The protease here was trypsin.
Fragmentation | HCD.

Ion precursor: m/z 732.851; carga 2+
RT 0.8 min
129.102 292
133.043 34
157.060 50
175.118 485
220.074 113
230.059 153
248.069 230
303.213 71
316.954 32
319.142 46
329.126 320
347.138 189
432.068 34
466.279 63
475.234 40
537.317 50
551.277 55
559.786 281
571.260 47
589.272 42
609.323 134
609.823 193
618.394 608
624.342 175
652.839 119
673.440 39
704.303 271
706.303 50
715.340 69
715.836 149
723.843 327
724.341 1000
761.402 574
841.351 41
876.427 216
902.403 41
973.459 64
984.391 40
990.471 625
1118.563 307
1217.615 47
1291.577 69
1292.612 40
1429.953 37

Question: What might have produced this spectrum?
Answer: C(cam)SVKNDHSAYKR
ID confidence: 0.99

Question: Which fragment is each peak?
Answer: 724.341 [p-NH3²⁺], 990.471 [y8], 761.402 [y6], 175.118 [y1], 723.843 [p-H2O²⁺], 329.126 [b3-H2O], 1118.563 [y9], 559.786 [y9²⁺], 704.303 [b6], 248.069 [b2], 876.427 [y7], 609.823 [y10²⁺ isotope], 347.138 [b3], 624.342 [y5], 230.059 [b2-H2O], 609.323 [y10²⁺], 652.839 [y11²⁺], 220.074 [a2], 303.213 [y2], 973.459 [y8-NH3], 466.279 [y3], 551.277 [y9-NH3²⁺], 537.317 [y4], 1217.615 [y10], 571.260 [b5-H2O], 319.142 [a3], 589.272 [b5], 841.351 [b7], 475.234 [b4], 133.043 [a1]